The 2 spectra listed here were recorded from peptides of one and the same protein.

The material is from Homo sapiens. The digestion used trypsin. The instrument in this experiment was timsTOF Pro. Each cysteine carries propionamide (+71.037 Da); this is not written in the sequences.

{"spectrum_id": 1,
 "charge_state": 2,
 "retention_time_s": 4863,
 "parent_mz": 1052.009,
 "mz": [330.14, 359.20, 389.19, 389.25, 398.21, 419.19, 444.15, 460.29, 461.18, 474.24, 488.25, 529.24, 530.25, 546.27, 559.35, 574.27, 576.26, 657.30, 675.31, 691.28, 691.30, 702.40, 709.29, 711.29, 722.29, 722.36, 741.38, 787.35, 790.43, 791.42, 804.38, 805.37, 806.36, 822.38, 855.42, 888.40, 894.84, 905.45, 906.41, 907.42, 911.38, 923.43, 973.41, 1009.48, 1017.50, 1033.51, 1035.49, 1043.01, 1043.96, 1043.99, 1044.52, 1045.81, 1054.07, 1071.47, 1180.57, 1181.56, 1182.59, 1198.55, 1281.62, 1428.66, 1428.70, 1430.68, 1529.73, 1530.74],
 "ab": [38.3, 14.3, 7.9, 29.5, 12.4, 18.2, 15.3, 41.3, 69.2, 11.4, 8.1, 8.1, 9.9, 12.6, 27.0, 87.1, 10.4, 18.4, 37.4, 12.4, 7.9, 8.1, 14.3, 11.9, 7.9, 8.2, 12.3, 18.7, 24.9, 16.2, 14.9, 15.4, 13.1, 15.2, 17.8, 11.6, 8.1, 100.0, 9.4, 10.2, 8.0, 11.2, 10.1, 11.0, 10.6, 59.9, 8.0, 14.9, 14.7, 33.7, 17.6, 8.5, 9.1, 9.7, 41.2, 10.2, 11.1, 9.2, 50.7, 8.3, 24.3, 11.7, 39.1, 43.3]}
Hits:
* NSQMITFTFQN[+0.9840]GCVATLR | 85%
Annotation: 389.25 (y3), 460.29 (y4), 559.35 (y5), 790.43 (y7), 905.45 (y8), 1033.51 (y9), 1180.57 (y10), 1281.62 (y11), 1428.70 (y12), 1529.73 (y13), 330.14 (b3), 461.18 (b4), 574.27 (b5), 675.31 (b6), 822.38 (b7), 923.43 (b8), 1198.55 (b10), 444.15 (b4-17), 657.30 (b6-18), 804.38 (b7-18), 805.37 (b7-17), 906.41 (b8-17), 546.27 (a5), 1043.01 (p-18^2), 474.24 (QMIT internal), 1530.74 (y13 iso1)

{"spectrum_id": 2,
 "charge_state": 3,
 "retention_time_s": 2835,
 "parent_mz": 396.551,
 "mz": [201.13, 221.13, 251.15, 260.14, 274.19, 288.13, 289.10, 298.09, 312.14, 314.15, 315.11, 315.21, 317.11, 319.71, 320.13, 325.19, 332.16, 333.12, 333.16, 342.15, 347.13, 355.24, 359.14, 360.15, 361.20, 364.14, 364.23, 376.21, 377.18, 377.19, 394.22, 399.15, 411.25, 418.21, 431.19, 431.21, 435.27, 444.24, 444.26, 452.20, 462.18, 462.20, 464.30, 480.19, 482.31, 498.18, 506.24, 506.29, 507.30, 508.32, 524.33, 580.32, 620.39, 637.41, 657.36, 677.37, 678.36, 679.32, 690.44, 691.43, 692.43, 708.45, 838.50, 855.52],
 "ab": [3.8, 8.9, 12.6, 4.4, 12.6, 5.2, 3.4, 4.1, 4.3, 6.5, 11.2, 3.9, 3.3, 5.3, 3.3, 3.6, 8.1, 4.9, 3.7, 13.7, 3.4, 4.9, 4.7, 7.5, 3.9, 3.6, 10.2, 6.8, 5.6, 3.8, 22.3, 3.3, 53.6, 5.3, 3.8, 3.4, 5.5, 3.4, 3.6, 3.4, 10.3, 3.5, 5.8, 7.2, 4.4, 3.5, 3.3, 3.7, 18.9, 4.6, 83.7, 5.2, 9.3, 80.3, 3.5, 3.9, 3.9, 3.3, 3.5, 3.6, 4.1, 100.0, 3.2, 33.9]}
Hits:
* CGTFAILHVR | 99%
Annotation: 274.19 (y2), 411.25 (y3), 524.33 (y4), 637.41 (y5), 708.45 (y6), 855.52 (y7), 507.30 (y9^2), 333.12 (b3), 480.19 (b4), 394.22 (y3-17), 620.39 (y5-17), 691.43 (y6-17), 838.50 (y7-17), 315.11 (b3-18), 462.18 (b4-18), 452.20 (a4), 251.15 (LH internal), 435.27 (AILH internal)

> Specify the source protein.
Glucose 1,6-bisphosphate synthase (PGM2L1, Q6PCE3).

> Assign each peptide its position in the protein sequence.
CGTFAILHVR (520-529), NSQMITFTFQNGCVATLR (551-568).

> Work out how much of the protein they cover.
A total of 28 of 622 residues (5%).